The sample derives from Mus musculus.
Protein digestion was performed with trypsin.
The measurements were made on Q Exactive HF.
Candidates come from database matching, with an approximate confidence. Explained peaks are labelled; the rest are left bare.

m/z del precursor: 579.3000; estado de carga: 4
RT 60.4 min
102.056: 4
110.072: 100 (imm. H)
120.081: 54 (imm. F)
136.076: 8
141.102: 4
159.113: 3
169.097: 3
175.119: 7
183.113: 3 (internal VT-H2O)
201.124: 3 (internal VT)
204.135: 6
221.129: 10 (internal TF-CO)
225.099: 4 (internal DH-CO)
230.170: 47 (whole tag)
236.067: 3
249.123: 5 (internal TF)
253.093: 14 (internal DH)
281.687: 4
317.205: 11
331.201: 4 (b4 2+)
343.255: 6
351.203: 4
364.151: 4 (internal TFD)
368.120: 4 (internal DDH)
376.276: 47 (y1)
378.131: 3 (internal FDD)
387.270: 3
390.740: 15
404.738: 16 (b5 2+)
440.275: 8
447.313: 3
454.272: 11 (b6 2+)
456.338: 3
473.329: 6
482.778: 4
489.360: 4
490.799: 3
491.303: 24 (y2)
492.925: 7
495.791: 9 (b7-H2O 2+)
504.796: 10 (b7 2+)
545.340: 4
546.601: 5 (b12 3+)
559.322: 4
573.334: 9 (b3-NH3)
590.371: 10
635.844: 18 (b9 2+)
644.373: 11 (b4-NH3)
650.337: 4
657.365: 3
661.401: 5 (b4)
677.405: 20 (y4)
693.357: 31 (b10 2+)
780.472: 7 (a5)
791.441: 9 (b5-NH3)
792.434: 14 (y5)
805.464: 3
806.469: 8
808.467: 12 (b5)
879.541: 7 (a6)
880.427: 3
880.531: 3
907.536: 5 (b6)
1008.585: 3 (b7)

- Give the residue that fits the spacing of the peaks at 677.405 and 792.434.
  Spacing 115.029 -> aspartate (D), residue mass 115.027.

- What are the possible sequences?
  [TMT6plex]-RGFAFVTFDDHDSVDK[TMT6plex] (0.90)

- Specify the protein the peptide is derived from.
  Heterogeneous nuclear ribonucleoprotein A1 (Hnrnpa1, P49312), residues 146 to 161; it is shared, with other genes numbering 1.